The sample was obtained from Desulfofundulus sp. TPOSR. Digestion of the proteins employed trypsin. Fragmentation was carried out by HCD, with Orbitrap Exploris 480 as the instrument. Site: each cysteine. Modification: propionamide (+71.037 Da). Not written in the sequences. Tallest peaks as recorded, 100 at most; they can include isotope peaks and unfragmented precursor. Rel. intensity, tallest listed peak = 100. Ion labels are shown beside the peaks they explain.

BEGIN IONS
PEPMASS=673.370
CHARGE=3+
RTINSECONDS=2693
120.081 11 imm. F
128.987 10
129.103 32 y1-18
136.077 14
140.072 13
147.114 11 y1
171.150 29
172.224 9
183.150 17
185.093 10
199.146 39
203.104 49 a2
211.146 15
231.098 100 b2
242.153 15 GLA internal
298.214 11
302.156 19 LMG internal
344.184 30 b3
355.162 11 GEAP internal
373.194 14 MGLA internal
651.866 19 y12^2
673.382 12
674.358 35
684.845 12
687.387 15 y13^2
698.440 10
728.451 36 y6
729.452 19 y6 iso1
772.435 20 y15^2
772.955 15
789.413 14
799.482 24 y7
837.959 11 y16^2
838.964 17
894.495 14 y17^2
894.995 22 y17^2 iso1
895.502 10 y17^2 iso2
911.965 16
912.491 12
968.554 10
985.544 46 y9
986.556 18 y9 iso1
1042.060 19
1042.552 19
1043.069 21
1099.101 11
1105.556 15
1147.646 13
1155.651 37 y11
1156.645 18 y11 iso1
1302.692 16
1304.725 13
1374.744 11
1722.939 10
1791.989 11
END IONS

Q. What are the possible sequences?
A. TELMGLAFGLGEAPGWLKK (confidence 0.99)